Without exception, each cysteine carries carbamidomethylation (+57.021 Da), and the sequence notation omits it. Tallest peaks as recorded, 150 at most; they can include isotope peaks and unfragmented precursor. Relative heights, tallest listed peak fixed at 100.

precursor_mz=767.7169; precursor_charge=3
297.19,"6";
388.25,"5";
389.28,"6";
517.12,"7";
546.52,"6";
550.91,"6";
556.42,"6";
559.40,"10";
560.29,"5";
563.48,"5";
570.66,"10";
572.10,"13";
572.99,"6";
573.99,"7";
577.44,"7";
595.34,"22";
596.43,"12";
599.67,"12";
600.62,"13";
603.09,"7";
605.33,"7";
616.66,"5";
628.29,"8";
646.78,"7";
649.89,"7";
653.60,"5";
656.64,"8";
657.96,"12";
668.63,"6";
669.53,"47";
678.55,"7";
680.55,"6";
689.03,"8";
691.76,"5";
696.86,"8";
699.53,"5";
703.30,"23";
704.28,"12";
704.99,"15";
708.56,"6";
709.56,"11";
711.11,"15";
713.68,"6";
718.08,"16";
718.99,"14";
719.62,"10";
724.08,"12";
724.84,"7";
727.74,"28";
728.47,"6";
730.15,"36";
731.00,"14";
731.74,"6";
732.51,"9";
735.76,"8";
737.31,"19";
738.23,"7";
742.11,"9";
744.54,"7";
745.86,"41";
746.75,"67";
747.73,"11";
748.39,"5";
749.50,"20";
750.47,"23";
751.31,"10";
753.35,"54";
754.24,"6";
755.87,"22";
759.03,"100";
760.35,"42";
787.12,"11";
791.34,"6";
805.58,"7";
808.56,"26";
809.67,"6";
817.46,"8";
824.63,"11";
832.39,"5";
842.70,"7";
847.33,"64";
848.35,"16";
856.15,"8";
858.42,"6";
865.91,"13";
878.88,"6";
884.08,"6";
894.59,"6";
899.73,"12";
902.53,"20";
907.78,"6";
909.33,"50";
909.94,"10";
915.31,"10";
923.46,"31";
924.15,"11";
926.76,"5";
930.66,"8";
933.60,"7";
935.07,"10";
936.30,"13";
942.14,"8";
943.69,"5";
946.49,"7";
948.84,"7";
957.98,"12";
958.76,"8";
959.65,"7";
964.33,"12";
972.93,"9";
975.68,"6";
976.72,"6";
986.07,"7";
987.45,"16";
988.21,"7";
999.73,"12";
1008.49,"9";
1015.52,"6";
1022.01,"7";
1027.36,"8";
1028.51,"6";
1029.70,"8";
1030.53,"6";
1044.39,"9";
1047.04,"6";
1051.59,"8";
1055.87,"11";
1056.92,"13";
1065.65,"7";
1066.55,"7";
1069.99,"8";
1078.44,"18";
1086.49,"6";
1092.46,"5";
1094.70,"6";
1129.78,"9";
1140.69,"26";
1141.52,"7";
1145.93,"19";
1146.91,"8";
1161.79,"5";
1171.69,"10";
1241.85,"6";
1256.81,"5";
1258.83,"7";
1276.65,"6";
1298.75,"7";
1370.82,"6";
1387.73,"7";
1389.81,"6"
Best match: [Carbamyl]-ELAESGIHFIGTGVSGGEEGALK
Estimated confidence: high, 85%
Other possibilities: none
Mods: carbamylation on the N-terminus | Formula: C99H157N27O36 | Calculated mass: 2300.1285 Da | Error: +0.2 ppm | Bond coverage: 12 of 22 | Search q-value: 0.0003 | Protein's organism: Bacillus subtilis | Measured neutral mass: 2300.129 Da | Order taken from the database: E1-L2, E4-F9, G11-T12, G17-E18, G20-L22
Fragment assignments: 388.25: y4, 517.12: y5, 703.30: y7, 760.35: y8, 847.33: y9, 946.49: y10, 972.93: y20^2, 1008.49: y21^2, 1027.36: b9, 1140.69: b10, 1298.75: b12, 727.74: b14^2, 1078.44: b22^2, 628.29: y6-18, 669.53: b13-18^2, 704.28: y7 13C, 848.35: y9 13C, 1028.51: b9 13C, 1141.52: b10 13C

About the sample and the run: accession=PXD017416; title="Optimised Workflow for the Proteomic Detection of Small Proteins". The material is from Bacillus subtilis subsp. subtilis str. 168. The sample: strain: 168 trp+; material: cells; extract: Lys-C digest; method: LTQ Orbitrap Elite, CID. The experiment used CID for fragmentation. Expect fragment mass errors of up to 0.5 m/z.